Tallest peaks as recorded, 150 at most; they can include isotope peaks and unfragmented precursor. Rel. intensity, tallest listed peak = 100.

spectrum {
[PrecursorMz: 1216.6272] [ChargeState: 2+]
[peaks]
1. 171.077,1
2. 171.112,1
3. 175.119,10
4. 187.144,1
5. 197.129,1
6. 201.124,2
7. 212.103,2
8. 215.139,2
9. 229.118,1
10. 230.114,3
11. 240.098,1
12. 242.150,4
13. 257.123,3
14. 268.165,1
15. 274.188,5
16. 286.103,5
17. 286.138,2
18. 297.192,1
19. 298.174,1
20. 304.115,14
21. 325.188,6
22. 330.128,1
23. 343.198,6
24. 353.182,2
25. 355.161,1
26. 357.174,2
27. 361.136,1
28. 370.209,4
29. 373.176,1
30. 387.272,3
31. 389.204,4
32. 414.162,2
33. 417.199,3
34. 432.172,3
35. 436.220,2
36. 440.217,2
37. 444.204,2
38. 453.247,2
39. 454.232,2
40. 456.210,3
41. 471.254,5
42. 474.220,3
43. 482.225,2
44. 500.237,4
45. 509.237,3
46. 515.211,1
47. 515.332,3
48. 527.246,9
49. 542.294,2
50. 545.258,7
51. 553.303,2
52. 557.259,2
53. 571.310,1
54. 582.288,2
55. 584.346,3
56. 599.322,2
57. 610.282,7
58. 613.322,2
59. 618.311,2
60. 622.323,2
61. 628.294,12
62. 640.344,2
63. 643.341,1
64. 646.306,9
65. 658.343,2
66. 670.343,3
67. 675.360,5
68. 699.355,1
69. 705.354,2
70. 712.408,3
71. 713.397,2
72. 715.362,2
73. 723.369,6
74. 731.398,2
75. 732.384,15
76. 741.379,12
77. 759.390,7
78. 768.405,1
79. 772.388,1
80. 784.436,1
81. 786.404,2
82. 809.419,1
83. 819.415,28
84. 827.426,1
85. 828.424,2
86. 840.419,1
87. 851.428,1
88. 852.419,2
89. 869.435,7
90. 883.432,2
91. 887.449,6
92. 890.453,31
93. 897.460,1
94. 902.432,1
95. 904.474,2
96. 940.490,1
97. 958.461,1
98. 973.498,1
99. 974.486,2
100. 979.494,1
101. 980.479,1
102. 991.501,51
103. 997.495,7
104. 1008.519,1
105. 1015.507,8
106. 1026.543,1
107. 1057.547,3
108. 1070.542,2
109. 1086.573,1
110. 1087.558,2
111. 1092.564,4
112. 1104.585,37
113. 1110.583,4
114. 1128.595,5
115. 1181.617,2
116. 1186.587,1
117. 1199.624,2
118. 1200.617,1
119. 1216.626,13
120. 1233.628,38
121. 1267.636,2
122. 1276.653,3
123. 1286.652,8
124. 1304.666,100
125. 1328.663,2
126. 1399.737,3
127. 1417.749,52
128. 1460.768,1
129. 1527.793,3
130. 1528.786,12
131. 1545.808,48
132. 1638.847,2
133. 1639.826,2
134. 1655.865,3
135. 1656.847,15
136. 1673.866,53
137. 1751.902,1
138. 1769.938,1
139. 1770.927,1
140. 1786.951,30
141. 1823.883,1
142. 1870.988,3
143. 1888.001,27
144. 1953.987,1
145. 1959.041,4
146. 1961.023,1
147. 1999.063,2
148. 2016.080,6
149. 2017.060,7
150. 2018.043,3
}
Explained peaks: 175.119 = y1 +R, 274.188 = y2 +V, 387.272 = y3 +I, 515.332 = y4 +Q, 675.360 = y5 +C[Carbamidomethyl], 732.384 = y6 +G, 819.415 = y7 +S, 890.453 = y8 +A, 991.501 = y9 +T, 1104.585 = y10 +L, 1233.628 = y11 +E, 1304.666 = y12 +A, 1417.749 = y13 +I, 1545.808 = y14 +Q, 1673.866 = y15 +Q, 1786.951 = y16 +L, 1888.001 = y17 +T, 1959.041 = y18 +A, 304.115 = b3 +TSD, 417.199 = b4 +I, 474.220 = b5 +G, 545.258 = b6 +A, 646.306 = b7 +T, 759.390 = b8 +L, 887.449 = b9 +Q, 1015.507 = b10 +Q, 1128.595 = b11 +I, 1199.624 = b12 +A, 1328.663 = b13 +E, 715.362 = y6-NH3, 973.498 = y9-H2O, 1086.573 = y10-H2O, 1087.558 = y10-NH3, 1286.652 = y12-H2O, 1399.737 = y13-H2O, 1527.793 = y14-H2O, 1528.786 = y14-NH3, 1655.865 = y15-H2O, 1656.847 = y15-NH3, 828.424 = y15-H2O²⁺, 1769.938 = y16-NH3, 1870.988 = y17-NH3, 171.077 = b2-H2O, 286.103 = b3-H2O, 456.210 = b5-H2O, 527.246 = b6-H2O, 628.294 = b7-H2O, 741.379 = b8-H2O, 869.435 = b9-H2O, 997.495 = b10-H2O, 1110.583 = b11-H2O, 1181.617 = b12-H2O, 389.204 = a4, 618.311 = a7, 731.398 = a8, 1216.626 = p²⁺, 171.112 = int(IG), 187.144 = int(TL-CO), 197.129 = int(TL-H2O), 201.124 = int(DI-CO), 212.103 = int(GAT-H2O), 215.139 = int(TL), 229.118 = int(DI), 230.114 = int(GAT), 242.150 = int(LQ), 257.123 = int(QQ), 286.138 = int(DIG), 325.188 = int(TLQ-H2O), 343.198 = int(TLQ), 370.209 = int(LQQ), 471.254 = int(TLQQ), 1200.617 = b12 13C, 1770.927 = y16-NH3 13C
Peptide call: TSDIGATLQQIAELTASGC[Carbamidomethyl]QIVR
Probability correct: 0.99
Alternatives: nothing close
Chemical formula: C101H174N30O37S
Calculated mass: 2431.2377 Da
Share of listed intensity explained: 84%
Measured neutral mass: 2431.240 Da

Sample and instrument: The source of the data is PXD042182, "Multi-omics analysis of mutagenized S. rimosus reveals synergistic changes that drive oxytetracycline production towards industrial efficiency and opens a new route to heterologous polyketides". Sample: Streptomyces rimosus subsp. rimosus. Sample conditions: material: cells. Proteolytic enzyme: trypsin. For these measurements the instrument was Q Exactive HF. Multiply charged fragments may be listed at their singly charged m/z, since the data were charge-deconvoluted.